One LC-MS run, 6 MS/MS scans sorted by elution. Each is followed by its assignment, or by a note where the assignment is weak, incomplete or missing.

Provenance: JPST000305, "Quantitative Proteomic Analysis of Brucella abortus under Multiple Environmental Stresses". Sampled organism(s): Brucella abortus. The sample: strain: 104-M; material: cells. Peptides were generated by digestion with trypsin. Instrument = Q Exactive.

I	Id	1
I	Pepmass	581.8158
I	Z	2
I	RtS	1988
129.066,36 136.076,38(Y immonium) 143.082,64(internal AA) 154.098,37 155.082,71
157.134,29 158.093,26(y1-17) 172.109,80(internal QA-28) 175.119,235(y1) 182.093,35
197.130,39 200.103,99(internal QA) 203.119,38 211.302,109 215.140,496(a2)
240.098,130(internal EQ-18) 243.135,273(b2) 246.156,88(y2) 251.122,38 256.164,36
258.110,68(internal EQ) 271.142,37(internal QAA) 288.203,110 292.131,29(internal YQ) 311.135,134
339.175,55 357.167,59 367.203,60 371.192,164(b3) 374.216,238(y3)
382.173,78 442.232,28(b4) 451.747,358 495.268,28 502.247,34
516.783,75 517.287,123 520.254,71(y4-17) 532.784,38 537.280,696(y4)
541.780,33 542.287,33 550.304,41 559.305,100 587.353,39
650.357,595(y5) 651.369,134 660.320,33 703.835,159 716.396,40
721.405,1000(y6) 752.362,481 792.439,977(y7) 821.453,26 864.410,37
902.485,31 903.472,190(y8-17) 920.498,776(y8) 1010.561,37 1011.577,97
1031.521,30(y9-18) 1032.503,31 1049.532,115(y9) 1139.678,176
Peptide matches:
1. LEQAALYQAR, very strong, 99%
Modifications: none | Error: +2.4 ppm | Taxon: Brucella abortus | Precursor neutral mass: 1161.617 Da | Order not shown by the fragments: none

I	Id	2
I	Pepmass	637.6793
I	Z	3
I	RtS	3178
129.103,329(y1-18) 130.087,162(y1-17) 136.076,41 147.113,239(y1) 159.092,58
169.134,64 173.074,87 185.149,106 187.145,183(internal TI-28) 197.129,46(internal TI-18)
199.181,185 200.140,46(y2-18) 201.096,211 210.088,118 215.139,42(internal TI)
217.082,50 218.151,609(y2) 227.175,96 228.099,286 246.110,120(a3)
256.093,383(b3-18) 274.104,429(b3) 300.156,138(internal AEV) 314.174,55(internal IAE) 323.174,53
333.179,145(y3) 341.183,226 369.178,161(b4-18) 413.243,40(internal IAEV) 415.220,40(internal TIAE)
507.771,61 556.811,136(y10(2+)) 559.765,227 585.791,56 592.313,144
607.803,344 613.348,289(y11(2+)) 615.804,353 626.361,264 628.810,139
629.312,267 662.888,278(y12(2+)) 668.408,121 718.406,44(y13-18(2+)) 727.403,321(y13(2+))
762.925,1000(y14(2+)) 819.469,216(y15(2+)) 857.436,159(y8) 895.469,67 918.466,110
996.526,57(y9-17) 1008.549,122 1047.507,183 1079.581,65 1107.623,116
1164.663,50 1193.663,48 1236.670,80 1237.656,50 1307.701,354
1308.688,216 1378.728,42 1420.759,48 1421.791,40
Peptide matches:
1. DGTIAEVLVRPGEQIDAK, very strong, 99%
Modifications: none | Error: +2.7 ppm | Taxon: Brucella abortus | Precursor neutral mass: 1910.016 Da | Order not shown by the fragments: D1-T3, V9-R10, P11-I15

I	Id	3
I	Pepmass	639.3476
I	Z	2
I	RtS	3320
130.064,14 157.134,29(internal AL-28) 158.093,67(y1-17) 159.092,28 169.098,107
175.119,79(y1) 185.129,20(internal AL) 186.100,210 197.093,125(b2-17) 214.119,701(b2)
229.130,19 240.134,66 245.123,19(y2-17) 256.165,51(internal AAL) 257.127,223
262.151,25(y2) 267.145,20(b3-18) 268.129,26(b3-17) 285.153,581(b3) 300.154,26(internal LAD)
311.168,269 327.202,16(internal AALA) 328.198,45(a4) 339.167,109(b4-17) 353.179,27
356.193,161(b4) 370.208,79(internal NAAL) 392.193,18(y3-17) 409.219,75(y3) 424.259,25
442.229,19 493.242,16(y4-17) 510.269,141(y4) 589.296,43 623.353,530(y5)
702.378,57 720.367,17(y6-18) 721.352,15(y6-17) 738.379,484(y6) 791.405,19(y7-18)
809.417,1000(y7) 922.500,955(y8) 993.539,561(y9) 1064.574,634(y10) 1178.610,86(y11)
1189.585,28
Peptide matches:
1. VNAALADLTFSR, very strong, 99%
Modifications: none | Error: +2.4 ppm | Taxon: Brucella abortus | Precursor neutral mass: 1276.681 Da | Order not shown by the fragments: none

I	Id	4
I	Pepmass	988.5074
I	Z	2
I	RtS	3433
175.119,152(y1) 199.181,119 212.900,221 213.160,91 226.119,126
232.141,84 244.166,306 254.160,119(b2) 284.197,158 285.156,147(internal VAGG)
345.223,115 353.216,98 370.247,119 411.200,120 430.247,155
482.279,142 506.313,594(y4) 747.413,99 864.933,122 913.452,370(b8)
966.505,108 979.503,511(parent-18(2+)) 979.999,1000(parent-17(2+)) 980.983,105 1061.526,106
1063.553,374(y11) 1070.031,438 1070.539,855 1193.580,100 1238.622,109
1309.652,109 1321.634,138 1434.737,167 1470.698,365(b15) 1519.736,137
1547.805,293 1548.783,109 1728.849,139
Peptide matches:
1. RPGWTSLDVAGGTGDIAFR, weak, 60%
2. something unlisted, weak, 40%
Precursor neutral mass: 1975.000 Da

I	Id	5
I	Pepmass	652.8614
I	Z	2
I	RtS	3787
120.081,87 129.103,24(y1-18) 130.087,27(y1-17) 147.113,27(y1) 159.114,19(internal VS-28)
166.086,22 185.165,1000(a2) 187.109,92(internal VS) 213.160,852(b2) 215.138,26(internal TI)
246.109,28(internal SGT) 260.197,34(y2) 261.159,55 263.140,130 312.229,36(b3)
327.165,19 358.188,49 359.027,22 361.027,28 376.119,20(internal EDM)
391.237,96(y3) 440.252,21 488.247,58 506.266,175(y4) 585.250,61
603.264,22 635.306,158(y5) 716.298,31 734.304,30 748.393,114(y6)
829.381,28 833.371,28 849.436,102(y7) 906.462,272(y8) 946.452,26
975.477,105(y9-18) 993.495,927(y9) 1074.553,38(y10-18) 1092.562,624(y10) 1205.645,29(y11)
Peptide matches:
1. VLVSGTIEDMLK, very strong, 99%
Modifications: none | Error: +1.9 ppm | Taxon: Brucella abortus | Precursor neutral mass: 1303.708 Da | Order not shown by the fragments: none

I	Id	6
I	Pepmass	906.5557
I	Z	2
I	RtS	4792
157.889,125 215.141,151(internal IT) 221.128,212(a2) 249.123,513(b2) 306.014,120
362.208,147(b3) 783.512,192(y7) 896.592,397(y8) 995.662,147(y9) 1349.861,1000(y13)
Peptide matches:
1. TFITPSGLVITPLLALR, strong, 90%
Modifications: none | Error: +2.6 ppm | Taxon: Brucella abortus | Precursor neutral mass: 1811.097 Da | Order not shown by the fragments: T1-F2, P5-L8, T11-R17